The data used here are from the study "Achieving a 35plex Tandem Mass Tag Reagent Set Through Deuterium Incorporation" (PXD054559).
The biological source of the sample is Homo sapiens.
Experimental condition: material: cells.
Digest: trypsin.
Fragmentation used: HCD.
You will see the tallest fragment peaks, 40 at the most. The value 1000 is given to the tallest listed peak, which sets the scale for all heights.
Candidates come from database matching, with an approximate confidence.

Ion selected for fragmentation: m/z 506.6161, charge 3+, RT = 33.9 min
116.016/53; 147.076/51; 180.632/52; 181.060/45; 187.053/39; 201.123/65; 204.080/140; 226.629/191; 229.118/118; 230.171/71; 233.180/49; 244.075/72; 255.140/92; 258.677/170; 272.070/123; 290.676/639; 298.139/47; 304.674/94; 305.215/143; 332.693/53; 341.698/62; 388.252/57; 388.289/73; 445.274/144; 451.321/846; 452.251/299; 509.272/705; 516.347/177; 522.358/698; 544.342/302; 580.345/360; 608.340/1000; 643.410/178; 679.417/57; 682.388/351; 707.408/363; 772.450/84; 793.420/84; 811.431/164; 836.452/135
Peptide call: [TMTpro]-M[Oxidation]GVVEC[Carbamidomethyl]AK[TMTpro] - high, 99%
Chemical formula: C52[13C]14H114N12[15N]4O19S2
Cleavages seen: 7 of 7
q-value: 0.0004
Protein match: Proliferation-associated protein 2G4 (PA2G4, Q9UQ80)
Organism: Homo sapiens
Measured neutral mass: 1516.826 Da
Peak annotations: int VE-CO at 201.123, int VE at 229.118, cleaved tag at 305.215, y3++ at 341.698, b2-CH4SO+ at 445.274, y1+ at 451.321, b1+ at 452.251, b2+ at 509.272, y2+ at 522.358, b3-CH4SO+ at 544.342, a3+ at 580.345, b3+ at 608.340, b4-CH4SO+ at 643.410, a4+ at 679.417, y3+ at 682.388, b4+ at 707.408, b5-CH4SO+ at 772.450, y4-H2O+ at 793.420, y4+ at 811.431, b5+ at 836.452